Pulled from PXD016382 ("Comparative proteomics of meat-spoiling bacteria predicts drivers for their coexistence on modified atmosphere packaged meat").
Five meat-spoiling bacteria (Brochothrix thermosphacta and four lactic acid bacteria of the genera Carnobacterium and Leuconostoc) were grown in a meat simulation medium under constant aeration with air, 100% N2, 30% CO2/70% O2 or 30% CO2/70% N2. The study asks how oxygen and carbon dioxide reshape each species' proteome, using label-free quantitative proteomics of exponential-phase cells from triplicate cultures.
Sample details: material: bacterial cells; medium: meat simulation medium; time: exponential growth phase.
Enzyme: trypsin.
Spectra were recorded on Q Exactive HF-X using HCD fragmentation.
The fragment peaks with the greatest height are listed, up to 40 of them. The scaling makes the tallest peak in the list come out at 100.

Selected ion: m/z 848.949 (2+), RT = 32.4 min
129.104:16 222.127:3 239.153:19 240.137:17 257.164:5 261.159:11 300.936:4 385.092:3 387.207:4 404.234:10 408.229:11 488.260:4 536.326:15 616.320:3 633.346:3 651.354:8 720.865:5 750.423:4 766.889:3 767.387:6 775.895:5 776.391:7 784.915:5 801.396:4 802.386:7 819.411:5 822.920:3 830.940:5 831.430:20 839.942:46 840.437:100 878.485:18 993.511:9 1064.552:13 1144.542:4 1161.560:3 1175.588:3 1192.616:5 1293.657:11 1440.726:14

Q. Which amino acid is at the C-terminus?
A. Lysine [K].

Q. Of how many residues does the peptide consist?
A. 15 residues long.

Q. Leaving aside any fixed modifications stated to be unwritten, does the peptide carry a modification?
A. No modification to report.

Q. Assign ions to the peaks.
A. 261.159 -> y(2) +NK; 408.229 -> y(3) +F; 536.326 -> y(4) +K; 651.354 -> y(5) +D; 750.423 -> y(6) +V; 878.485 -> y(8) +GA; 993.511 -> y(9) +D; 1064.552 -> y(10) +A; 1192.616 -> y(11) +Q; 1293.657 -> y(12) +T; 1440.726 -> y(13) +F; 720.865 -> y(13)^2; 784.915 -> y(14)^2 +K; 257.164 -> b(2) +QK; 404.234 -> b(3) +F; 633.346 -> b(5) +TQ; 819.411 -> b(7) +AD; 1161.560 -> b(11); 775.895 -> b(14)^2 +KFN; 129.104 -> y(1)-H2O; 1175.588 -> y(11)-NH3; 239.153 -> b(2)-H2O; 240.137 -> b(2)-NH3; 387.207 -> b(3)-NH3; 488.260 -> b(4)-NH3; 616.320 -> b(5)-NH3; 801.396 -> b(7)-H2O; 802.386 -> b(7)-NH3; 1144.542 -> b(11)-NH3; 766.889 -> b(14)-H2O^2; 767.387 -> b(14)-NH3^2; 839.942 -> precursor-H2O^2; 840.437 -> precursor-NH3^2; 776.391 -> b(14)^2 M+1

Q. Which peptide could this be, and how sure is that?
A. QKFTQADGAVDKFNK [99%]

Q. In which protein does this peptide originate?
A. Large ribosomal subunit protein bL31B (rpmE2, A0AB35FXY5, Leuconostoc gelidum), residues 61 to 75 (shared; other genes: 1).

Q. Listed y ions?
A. y2, y3, y4, y5, y6, y8, y9, y10, y11, y12, y13 and y14.

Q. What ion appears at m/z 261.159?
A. The peak at m/z 261.159 is the ion y(2), which here means the last 2 residues (NK), charge 1+.

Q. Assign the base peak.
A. The m/z 840.437 peak is precursor-NH3^2, meaning the whole peptide after loss of ammonia.